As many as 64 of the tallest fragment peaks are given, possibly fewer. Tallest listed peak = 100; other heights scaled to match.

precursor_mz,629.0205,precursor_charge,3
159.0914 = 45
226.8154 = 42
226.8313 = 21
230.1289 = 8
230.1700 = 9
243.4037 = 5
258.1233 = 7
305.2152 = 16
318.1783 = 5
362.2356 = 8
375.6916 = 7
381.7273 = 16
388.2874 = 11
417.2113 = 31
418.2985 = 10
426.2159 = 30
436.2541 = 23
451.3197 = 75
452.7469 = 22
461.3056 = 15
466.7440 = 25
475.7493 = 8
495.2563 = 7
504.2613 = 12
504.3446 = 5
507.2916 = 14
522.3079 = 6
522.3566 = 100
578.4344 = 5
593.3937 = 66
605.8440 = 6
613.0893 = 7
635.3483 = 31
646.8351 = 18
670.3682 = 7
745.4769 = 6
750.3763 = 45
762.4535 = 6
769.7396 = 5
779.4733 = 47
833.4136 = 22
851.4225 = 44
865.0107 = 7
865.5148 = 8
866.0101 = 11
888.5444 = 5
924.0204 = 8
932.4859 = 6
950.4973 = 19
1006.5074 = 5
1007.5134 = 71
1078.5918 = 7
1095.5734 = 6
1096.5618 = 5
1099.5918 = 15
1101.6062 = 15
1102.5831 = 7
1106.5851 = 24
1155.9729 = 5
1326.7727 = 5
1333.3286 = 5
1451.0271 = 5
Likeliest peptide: [TMTpro]-MAQDTVGVWAAK[TMTpro] - 99%
Modifications: a TMTpro tag on the N-terminus and a TMTpro tag on K12; Theoretical neutral mass: 1884.0424 Da; Error: -1.5 ppm; Intensity explained: 61%; Protein: Transcriptional regulator, LysR family (Bd1745, Q6MM93); Protein's organism: Bdellovibrio bacteriovorus; Observed mass: 1884.040 Da; Order not shown by the fragments: none
Marked peaks: 159.0914 Imm-W | 230.1289 int. WA-28 | 258.1233 int. WA | 305.2152 tag ion | 381.7273 y4-17^2+ | 436.2541 b1 | 451.3197 y1 | 504.3446 y2-18 | 507.2916 b2 | 522.3566 y2 | 593.3937 y3 | 635.3483 b3 | 750.3763 b4 | 762.4535 y4-17 | 779.4733 y4 | 833.4136 b5-18 | 851.4225 b5 | 932.4859 b6-18 | 950.4973 b6 | 1007.5134 b7 | 1078.5918 a8 | 1106.5851 b8

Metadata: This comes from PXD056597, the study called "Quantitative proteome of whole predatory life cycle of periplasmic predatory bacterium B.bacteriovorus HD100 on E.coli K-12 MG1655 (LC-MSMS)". Species sampled: Bdellovibrio bacteriovorus HD100. Recorded for this sample: strain: HD100 and K-12 MG1655; material: cell pellet; genotype: wild type; medium: Ca/HEPES buffer. The proteins underwent trypsin digestion. Data acquired on Orbitrap Fusion Lumos.